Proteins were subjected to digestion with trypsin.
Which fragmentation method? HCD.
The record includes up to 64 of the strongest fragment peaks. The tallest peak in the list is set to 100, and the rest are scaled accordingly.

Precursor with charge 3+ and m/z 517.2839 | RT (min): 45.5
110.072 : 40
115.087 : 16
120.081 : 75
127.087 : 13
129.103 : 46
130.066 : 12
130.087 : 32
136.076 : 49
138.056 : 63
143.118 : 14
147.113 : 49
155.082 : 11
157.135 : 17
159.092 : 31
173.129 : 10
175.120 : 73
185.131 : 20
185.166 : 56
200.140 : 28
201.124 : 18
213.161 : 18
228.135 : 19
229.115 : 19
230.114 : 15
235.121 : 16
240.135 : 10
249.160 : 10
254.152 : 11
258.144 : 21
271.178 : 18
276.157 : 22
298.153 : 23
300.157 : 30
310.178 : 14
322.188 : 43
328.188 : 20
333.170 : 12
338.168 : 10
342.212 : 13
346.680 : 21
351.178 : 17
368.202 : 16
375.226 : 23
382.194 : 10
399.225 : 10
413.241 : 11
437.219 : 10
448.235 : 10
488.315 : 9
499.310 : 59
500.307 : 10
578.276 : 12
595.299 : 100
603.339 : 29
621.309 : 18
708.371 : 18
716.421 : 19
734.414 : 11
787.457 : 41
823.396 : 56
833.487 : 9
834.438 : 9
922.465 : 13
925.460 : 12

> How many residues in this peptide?
Length: 14 residues.

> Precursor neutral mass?
The m/z less the proton mass (1.00728), all multiplied by 3, is 1548.830 Da.

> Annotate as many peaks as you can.
y1 (147.11), y2 (276.16), y3 (375.23), y4 (488.32), y5 (603.34), y6 (716.42), y7 (787.46), b3 (382.19), b5 (595.30), b5(2+) (298.15), b6(2+) (346.68), b8 (834.44), y1-18 (129.10), y1-17 (130.09), y2-18 (258.14), y2-17(2+) (130.07), b5-17 (578.28), b6-17(2+) (338.17), internal PAA (240.14), internal AID (300.16), internal HVN (351.18), internal AIDL (413.24), internal PHVN (448.24), Imm-H (110.07), Imm-F (120.08)

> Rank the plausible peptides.
FPHVNPAAIDLVEK
How sure: 99%
Likely interfering peptide: IVDLSADFR/2 at m/z 518.28, with y1 (175.12), b2 (213.16), y2 (322.19), b3 (328.19), y3 (437.22), y6 (708.37), y7 (823.40), y8 (922.47)